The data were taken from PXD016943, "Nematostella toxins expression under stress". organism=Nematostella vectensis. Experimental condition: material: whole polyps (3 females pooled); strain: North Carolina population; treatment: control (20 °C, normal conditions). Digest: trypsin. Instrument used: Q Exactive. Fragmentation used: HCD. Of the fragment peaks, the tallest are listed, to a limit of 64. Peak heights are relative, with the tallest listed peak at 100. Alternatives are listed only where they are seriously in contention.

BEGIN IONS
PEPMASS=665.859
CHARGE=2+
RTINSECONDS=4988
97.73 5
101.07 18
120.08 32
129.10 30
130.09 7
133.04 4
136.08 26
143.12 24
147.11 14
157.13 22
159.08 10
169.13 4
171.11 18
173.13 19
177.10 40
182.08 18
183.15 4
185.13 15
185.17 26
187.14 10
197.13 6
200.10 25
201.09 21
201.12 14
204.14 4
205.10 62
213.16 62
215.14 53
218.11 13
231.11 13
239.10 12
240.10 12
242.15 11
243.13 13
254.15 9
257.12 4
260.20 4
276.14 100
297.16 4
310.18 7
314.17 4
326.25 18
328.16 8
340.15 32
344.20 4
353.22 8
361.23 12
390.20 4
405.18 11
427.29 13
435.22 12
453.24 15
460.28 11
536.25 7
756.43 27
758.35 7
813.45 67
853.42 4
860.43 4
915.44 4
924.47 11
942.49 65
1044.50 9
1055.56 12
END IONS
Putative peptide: GFAIEGPAQAEIK, 0.99
Formula: C60H95N15O19
Calculated mass: 1329.6929 Da
Share of listed intensity explained: 42%
Bonds covered: 8 of 12
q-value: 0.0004
Species: Nematostella vectensis
Order not fixed by the main ion series: G1-F2, P7-Q9, A10-E11
Annotation: 101.07 Imm-Q | 120.08 Imm-F | 129.10 y1-18 | 130.09 y1-17 | 147.11 y1 | 177.10 a2 | 205.10 b2 | 260.20 y2 | 276.14 b3 | 297.16 internal-PAQ | 314.17 internal-AIE | 460.28 y4 | 756.43 y7 | 813.45 y8 | 853.42 b9-18 | 942.49 y9